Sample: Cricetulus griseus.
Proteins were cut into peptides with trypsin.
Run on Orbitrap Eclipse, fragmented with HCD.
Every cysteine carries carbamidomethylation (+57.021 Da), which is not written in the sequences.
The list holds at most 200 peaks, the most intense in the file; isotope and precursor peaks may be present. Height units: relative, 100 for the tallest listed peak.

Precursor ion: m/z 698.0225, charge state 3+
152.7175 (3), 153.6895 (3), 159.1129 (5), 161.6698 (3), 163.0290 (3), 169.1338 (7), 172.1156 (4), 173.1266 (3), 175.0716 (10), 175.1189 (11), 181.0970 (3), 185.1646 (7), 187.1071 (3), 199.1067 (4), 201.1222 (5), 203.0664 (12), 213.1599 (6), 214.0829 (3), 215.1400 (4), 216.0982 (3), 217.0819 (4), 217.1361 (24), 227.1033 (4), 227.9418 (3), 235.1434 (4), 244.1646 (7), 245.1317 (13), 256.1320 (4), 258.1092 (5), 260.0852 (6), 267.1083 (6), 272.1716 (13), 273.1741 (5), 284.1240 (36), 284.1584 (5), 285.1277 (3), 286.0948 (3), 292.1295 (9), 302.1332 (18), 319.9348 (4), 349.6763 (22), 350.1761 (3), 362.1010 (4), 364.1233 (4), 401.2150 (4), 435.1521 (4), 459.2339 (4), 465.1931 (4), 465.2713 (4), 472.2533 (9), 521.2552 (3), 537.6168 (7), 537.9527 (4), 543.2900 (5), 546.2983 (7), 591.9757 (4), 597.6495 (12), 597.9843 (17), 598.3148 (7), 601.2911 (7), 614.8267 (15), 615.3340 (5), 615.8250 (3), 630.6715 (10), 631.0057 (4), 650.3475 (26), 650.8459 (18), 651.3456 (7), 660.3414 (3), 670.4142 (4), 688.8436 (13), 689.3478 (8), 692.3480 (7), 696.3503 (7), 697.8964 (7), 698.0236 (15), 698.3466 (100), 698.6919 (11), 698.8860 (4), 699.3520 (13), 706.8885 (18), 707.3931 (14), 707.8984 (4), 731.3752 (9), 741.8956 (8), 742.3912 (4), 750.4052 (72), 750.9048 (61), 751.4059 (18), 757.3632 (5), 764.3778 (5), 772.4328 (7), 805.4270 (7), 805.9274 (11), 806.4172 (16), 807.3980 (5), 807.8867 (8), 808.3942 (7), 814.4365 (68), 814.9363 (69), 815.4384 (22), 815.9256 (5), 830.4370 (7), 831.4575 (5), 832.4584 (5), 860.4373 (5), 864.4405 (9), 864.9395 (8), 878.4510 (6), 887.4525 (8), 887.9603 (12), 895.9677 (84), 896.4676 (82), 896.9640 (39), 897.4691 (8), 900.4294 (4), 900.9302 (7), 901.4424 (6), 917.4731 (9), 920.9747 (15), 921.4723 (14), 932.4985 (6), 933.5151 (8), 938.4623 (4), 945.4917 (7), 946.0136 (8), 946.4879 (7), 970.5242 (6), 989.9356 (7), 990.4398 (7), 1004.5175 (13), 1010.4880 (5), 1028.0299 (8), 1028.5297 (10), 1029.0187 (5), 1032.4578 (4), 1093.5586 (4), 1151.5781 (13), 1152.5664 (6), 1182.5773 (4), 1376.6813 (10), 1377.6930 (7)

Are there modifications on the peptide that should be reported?
No.

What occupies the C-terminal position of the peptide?
Residue: arginine (R).

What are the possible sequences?
DSVYQSIAHYRPISNVSR, probability 99%

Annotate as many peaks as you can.
159.1129: int. SV-CO, 173.1266: int. SI-CO, 175.0716: a(2), 175.1189: y(1), 187.1071: int. SV, 201.1222: int. SI, 203.0664: b(2), 216.0982: int. QS, 284.1240: b(3)-H2O, 285.1277: b(3)-H2O 13C, 292.1295: int. YQ, 302.1332: b(3), 465.1931: b(4), 546.2983: y(9)++, 597.6495: y(15)+++, 597.9843: y(15)+++ 13C, 598.3148: int. PISNVS, 614.8267: y(10)++, 615.3340: y(10)++ 13C, 630.6715: y(16)+++, 631.0057: y(16)+++ 13C, 650.3475: y(11)++, 650.8459: y(11)++ 13C, 651.3456: y(11)++ 13C2, 692.3480: precursor-NH3+++, 698.0236: precursor+++, 706.8885: y(12)++, 707.3931: y(12)++ 13C, 707.8984: y(12)++ 13C2, 741.8956: y(13)-NH3++, 742.3912: y(13)-NH3++ 13C, 750.4052: y(13)++, 750.9048: y(13)++ 13C, 751.4059: y(13)++ 13C2, 757.3632: b(13)-NH3++, 772.4328: y(7), 805.4270: y(14)-H2O++, 805.9274: y(14)-NH3++, 814.4365: y(14)++, 814.9363: y(14)++ 13C, 815.4384: y(14)++ 13C2, 887.4525: y(15)-NH3++, 887.9603: y(15)-NH3++ 13C, 895.9677: y(15)++, 896.4676: y(15)++ 13C, 896.9640: y(15)++ 13C2, 897.4691: y(15)++ 13C3, 945.4917: y(16)++
Probably mixed in: EHDVKKEDGTLYEFGDDIPEAPER (4+, m/z 698.07): 267.1083: b(2), 401.2150: y(3), 472.2533: y(4), 601.2911: y(5), 698.3466: y(6)